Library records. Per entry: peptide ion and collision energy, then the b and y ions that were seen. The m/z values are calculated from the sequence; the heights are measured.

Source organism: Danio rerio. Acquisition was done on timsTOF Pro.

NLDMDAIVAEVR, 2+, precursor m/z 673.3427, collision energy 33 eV
228.134 23 b2
274.187 28 y2
343.161 45 b3
403.230 17 y3
474.202 8 b4
474.267 21 y4
573.336 100 y5
589.229 13 b5
660.266 13 b6
686.420 10 y6
757.457 74 y7
773.350 3 b7
872.418 1 b8
872.484 3 y8
943.455 3 b9
1003.524 5 y9
1118.551 50 y10

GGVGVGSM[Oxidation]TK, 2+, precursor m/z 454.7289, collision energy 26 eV
214.119 27 b3
248.160 20 y2
370.208 52 b5
395.196 33 y3
427.230 28 b6
482.228 33 y4
539.249 100 y5
638.318 24 y6
695.339 59 y7
794.408 51 y8

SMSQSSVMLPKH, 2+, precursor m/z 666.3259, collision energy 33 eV
219.080 39 b2
284.172 46 y2
306.112 43 b3
381.224 100 y3
434.170 30 b4
494.309 49 y4
521.202 51 b5
608.234 20 b6
625.349 75 y5
707.303 19 b7
724.417 64 y6
811.449 27 y7
838.343 48 b8
898.482 40 y8
951.427 8 b9
1026.540 8 y9
1113.572 8 y10

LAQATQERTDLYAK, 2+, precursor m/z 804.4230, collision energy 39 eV
218.150 100 y2
313.187 47 b3
381.213 62 y3
384.224 26 b4
485.272 11 b5
494.297 91 y4
609.324 10 y5
710.372 14 y6
866.473 11 y7
995.516 28 y8
1114.549 25 b10
1227.633 41 b11
1295.659 11 y11
1390.696 25 b12
1423.718 11 y12

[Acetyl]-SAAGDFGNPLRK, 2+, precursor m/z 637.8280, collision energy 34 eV
201.087 33 b2
272.124 65 b3
303.214 26 y2
329.146 6 b4
416.298 13 y3
444.173 35 b5
513.351 100 y4
591.241 24 b6
627.394 26 y5
648.262 9 b7
684.415 44 y6
831.484 40 y7
946.510 24 y8
1003.532 33 y9
1074.569 23 y10

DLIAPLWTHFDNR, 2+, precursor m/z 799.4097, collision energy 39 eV
229.118 56 b2
289.162 62 y2
342.202 100 b3
404.189 48 y3
413.239 45 b4
510.292 67 b5
551.257 72 y4
623.376 20 b6
688.316 39 y5
789.364 90 y6
809.456 13 b7
910.503 21 b8
975.443 76 y7
1088.527 27 y8
1185.580 34 y9
1256.617 34 y10
1309.658 20 b11
1369.701 24 y11